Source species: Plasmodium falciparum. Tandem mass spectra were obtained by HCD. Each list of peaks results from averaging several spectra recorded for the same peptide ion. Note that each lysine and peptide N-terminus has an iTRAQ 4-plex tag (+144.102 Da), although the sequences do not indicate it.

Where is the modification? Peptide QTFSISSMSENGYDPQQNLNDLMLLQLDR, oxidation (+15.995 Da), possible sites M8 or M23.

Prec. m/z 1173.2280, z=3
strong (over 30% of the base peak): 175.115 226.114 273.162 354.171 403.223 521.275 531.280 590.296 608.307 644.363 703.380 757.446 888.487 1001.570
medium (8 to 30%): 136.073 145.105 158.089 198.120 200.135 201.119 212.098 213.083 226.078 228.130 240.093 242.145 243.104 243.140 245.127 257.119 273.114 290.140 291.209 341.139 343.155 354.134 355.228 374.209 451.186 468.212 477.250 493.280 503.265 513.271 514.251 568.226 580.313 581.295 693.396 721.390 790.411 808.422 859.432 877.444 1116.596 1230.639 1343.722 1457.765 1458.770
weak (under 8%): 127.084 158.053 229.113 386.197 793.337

The location is M8: QTFSISSM(+15.99)SENGYDPQQNLNDLMLLQLDR. The observation of y7 at 888.487, y8 at 1001.570 and y10 at 1230.639 is consistent with M8 and inconsistent with M23.

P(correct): 99%
Annotated peaks:
- 136.073: Y immonium
- 145.105: intact tag
- 158.089: y1-NH3
- 175.115: y1
- 198.120: int. PQ-CO
- 200.135: int. NL-CO
- 201.119: int. SI
- 213.083: int. DP
- 226.114: int. PQ
- 228.130: int. NL
- 229.113: int. DL
- 242.145: int. LQ
- 243.104: int. QN
- 245.127: int. LM
- 257.119: int. QQ
- 273.114: y2-NH3
- 273.162: b1
- 290.140: y2
- 341.139: int. DPQ
- 343.155: int. LND
- 354.171: int. PQQ
- 355.228: int. LLQ
- 374.209: b2
- 386.197: y3-NH3
- 403.223: y3
- 468.212: int. PQQN
- 493.280: a3
- 503.265: b3-H2O
- 513.271: y4-H2O
- 514.251: y4-NH3
- 521.275: b3
- 531.280: y4
- 580.313: a4
- 581.295: int. PQQNL
- 590.296: b4-H2O
- 608.307: b4
- 644.363: y5
- 693.396: a5
- 703.380: b5-H2O
- 721.390: b5
- 757.446: y6
- 790.411: b6-H2O
- 808.422: b6
- 877.444: b7-H2O
- 888.487: y7
- 1001.570: y8
- 1116.596: y9
- 1230.639: y10
- 1343.722: y11
- 1457.765: y12
- 1458.770: y12 iso1